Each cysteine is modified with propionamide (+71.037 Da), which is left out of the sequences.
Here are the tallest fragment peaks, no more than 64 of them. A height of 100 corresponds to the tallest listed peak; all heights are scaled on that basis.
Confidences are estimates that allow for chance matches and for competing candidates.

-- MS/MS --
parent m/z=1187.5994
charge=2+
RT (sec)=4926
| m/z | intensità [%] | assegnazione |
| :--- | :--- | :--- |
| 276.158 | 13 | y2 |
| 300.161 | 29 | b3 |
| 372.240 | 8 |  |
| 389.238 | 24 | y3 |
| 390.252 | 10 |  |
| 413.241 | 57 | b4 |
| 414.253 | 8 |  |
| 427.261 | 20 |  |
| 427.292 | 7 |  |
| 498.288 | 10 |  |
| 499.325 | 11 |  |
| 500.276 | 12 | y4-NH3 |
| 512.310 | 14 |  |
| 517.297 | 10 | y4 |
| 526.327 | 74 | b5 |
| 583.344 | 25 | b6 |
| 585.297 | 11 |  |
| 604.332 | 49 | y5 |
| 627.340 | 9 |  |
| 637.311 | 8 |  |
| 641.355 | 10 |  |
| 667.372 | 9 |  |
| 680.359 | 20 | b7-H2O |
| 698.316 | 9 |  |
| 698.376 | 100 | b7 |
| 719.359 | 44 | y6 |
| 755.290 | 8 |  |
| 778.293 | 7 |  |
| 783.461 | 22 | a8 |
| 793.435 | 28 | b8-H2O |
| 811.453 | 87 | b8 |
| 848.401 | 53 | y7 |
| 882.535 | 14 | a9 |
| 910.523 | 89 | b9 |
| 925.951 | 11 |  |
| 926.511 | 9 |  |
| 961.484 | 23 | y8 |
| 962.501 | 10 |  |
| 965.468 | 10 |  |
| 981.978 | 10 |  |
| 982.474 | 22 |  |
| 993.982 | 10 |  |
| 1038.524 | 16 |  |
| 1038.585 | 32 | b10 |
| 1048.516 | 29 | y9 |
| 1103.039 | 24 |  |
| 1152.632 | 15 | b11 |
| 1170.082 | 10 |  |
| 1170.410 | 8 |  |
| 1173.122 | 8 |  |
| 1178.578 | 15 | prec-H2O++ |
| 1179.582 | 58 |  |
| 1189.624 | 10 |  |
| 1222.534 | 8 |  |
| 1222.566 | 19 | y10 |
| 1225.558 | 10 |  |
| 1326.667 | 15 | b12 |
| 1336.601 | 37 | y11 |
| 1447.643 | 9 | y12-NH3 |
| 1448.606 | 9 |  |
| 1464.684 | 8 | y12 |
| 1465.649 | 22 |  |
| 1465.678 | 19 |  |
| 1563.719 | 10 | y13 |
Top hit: AVELLGDIVQNCSLEDSQIEK, 0.99
Elemental formula: C100H168N26O38S
Bond coverage: 17 of 20
Protein: Cytochrome b-c1 complex subunit 1, mitochondrial (UQCRC1, P31930)
Residues: 143-163
Organism: Homo sapiens

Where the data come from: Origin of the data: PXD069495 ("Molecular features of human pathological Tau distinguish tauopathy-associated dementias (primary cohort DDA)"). The sample derives from Homo sapiens. Recorded for this sample: material: cerebral cortex; clinical group: chronic traumatic encephalopathy; extract: sarkosyl-insoluble fraction. enzyme=trypsin. The experiment used timsTOF Pro as its mass spectrometer.